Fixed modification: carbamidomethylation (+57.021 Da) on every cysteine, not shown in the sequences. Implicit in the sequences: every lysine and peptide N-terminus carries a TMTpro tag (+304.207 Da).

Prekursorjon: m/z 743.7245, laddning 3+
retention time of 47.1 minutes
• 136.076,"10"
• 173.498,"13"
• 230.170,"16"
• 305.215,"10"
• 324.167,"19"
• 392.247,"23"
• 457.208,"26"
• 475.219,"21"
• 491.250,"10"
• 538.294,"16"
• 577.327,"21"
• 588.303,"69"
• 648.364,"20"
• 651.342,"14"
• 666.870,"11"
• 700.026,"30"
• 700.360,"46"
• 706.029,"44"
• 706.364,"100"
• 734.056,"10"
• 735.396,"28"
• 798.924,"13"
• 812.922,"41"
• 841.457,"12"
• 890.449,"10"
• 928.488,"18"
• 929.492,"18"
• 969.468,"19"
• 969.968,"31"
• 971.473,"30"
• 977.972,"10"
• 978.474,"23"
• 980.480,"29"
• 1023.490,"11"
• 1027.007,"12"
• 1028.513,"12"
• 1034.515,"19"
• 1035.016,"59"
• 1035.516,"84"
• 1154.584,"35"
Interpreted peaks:
y4	491.250
y5	588.303
y7	841.457
y8	928.488
y10	1154.584
b1	392.247
b3	577.327
b4	648.364
b5	735.396
b8++	538.294
b10++	651.342
b13-NH3++	812.922
internal PPFD	457.208
whole tag	305.215
y8 13C	929.492
Putative IDs:
  SGQASPSRPESPRPPFDL	99%
Molecular formula: C91[13C]7H154N26[15N]2O31
Theoretical neutral mass: 2228.1510 Da
Precursor error: +0.3 ppm
Share of listed intensity explained: 35%
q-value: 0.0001
From protein: Dynamin-1 (Dnm1, P21575)
Position in protein: 847-864
Observed mass: 2228.152 Da

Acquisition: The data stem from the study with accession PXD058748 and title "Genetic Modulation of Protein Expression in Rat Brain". Material from Rattus norvegicus was analysed. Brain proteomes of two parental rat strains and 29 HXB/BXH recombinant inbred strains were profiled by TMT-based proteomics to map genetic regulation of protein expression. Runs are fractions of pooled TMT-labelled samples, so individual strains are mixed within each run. Conditions of this sample: material: whole brain. The proteins underwent trypsin digestion. Mass spectrometer Orbitrap Fusion, fragmentation HCD.